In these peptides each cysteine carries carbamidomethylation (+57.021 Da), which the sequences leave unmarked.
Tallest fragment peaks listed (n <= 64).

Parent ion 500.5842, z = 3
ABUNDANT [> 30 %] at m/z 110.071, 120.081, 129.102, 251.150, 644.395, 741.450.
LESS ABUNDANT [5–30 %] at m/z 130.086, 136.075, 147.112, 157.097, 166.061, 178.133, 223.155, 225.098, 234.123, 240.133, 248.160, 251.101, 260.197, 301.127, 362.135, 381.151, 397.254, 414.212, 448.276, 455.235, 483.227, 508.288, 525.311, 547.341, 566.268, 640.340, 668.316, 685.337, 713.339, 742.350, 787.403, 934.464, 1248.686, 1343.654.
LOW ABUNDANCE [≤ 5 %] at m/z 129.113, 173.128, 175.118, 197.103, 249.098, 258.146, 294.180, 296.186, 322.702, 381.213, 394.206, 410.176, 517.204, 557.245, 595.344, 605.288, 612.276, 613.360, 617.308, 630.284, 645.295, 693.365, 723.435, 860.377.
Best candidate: GVSHGQFFDQHLK, firm, 99%
Chemical formula: C68H98N20O19
Mass error: -0.6 ppm
Matched intensity: 47%
Cleavages seen: 8 of 12
Measured neutral mass: 1498.731 Da
Fragment assignments: 147.112 (y1), 260.197 (y2), 397.254 (y3), 525.311 (y4), 640.340 (y5), 787.403 (y6), 394.206 (y6++), 934.464 (y7), 1343.654 (y11), 157.097 (b2), 566.268 (b6), 713.339 (b7), 130.086 (y1-NH3), 508.288 (y4-NH3), 612.276 (b11-NH3++), 668.316 (b12-H2O++), 129.102 (a2), 685.337 (a7), 197.103 (internal SH-CO), 225.098 (internal SH), 381.151 (internal DQH), 410.176 (internal SHGQ), 110.071 (immonium H), 120.081 (immonium F)
Likely also present: LHYSEKPPVSITK, charge 3, m/z 500.28; its peaks: 248.160 (y2), 251.150 (b2), 414.212 (b3), 448.276 (y4), 547.341 (y5), 630.284 (b5), 644.395 (y6), 741.450 (y7), 1248.686 (y11)

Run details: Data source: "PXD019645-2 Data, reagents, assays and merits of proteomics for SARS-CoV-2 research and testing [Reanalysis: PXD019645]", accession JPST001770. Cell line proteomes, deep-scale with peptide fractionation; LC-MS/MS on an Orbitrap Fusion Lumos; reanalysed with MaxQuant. The digesting enzyme was trypsin. The spectra were recorded on Orbitrap Fusion Lumos.